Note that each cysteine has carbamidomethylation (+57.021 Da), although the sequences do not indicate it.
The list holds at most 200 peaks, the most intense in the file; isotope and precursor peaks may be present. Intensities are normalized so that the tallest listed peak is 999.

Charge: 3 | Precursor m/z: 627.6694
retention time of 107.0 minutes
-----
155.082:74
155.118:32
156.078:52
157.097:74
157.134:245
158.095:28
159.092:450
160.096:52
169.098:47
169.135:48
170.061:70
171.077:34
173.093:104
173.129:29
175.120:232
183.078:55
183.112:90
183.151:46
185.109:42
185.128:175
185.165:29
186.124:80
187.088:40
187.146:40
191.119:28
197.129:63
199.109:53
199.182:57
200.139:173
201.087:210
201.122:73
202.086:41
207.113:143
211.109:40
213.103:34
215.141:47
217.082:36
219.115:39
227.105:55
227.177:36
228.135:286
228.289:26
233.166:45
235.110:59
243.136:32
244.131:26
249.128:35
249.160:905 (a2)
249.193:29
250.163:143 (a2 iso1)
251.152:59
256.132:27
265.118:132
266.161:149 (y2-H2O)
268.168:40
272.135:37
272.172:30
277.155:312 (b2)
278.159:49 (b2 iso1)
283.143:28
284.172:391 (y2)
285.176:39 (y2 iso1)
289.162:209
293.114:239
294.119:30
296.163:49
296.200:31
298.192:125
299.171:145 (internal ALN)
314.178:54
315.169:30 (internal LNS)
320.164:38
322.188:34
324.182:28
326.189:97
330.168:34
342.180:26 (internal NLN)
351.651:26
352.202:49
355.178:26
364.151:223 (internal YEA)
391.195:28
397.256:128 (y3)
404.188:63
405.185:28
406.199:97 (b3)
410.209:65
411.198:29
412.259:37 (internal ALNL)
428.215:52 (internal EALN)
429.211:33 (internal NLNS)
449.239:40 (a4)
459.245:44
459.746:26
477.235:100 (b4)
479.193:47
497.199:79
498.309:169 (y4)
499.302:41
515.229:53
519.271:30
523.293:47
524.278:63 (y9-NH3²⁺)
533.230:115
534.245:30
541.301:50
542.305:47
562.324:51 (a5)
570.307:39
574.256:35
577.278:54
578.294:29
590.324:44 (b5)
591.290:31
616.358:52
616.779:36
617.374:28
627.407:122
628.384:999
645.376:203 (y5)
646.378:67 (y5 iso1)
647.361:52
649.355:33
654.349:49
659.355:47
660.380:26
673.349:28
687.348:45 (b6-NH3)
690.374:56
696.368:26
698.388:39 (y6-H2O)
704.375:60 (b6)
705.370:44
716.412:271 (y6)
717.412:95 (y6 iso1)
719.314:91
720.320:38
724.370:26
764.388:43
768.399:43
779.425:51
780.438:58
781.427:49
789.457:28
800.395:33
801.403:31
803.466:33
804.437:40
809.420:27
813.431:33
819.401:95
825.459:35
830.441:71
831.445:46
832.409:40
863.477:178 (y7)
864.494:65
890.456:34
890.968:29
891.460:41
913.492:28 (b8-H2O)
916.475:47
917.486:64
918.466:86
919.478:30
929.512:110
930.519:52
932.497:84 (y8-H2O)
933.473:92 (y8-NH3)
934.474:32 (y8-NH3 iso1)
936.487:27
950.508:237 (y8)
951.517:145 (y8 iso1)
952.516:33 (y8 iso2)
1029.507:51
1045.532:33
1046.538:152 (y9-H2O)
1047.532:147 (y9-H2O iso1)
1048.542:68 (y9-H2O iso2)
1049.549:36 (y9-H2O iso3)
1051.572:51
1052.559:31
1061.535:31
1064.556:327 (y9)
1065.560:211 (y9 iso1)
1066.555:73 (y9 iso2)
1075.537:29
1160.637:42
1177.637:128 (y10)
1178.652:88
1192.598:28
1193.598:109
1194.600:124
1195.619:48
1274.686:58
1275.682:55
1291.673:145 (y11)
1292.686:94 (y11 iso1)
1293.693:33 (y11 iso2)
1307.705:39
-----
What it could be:
  IYEALNLNSFAFTLHK	99%
PTMs: none
Molecular formula: C89H133N21O24
Share of listed intensity explained: 38%
Cleavages seen: 13 of 15
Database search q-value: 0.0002
Order not shown by the fragments: I1-Y2, H15-K16

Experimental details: The sample was sourced from Bombyx mori. Sample details: material: whole animal; time: egg, freshly laid (white); stage: egg. The proteins had been digested by trypsin. Which instrument and fragmentation? Orbitrap Exploris 480 and HCD.